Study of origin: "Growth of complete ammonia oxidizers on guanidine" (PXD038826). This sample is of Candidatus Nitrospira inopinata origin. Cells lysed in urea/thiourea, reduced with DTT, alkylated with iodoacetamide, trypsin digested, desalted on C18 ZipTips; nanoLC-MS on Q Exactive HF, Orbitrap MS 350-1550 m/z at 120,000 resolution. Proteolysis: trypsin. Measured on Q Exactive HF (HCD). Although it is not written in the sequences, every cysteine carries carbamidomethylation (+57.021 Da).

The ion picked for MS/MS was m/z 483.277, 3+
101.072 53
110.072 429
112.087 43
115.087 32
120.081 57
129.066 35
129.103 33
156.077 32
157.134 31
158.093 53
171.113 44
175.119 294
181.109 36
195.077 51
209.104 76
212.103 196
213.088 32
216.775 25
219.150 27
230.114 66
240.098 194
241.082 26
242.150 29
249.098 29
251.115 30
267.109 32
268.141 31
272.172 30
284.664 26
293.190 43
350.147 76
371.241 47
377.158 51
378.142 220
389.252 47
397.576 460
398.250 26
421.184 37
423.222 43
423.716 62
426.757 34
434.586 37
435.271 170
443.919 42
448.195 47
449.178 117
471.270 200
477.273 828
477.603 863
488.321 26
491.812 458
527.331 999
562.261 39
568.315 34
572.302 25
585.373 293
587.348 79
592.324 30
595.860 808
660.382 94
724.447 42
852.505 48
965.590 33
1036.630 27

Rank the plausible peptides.
QEHAIQRPVTLR
Confidence: 99%

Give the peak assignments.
{"101.072": "a1", "110.072": "imm. H", "112.087": "imm. R-NH3", "158.093": "y1-NH3", "175.119": "y1", "181.109": "internal HA-CO", "209.104": "internal HA", "230.114": "a2", "240.098": "b2-H2O", "241.082": "b2-NH3", "242.150": "internal IQ", "249.098": "internal EH-H2O", "267.109": "internal EH", "293.190": "y5²⁺", "371.241": "y6²⁺", "377.158": "b3-H2O", "378.142": "b3-NH3", "389.252": "y3", "397.576": "y10³⁺", "398.250": "internal IQR", "423.222": "b7-H2O²⁺", "423.716": "b7-NH3²⁺", "426.757": "y7-NH3²⁺", "435.271": "y7²⁺", "448.195": "b4-H2O", "449.178": "b4-NH3", "477.273": "prec-H2O³⁺", "477.603": "prec-NH3³⁺", "488.321": "y4", "491.812": "y8²⁺", "527.331": "y9²⁺", "562.261": "b5-NH3", "572.302": "b10-NH3²⁺", "585.373": "y5", "587.348": "y10-NH3²⁺", "595.860": "y10²⁺", "660.382": "y11²⁺", "724.447": "y6-NH3", "852.505": "y7-NH3", "965.590": "y8-NH3", "1036.630": "y9-NH3"}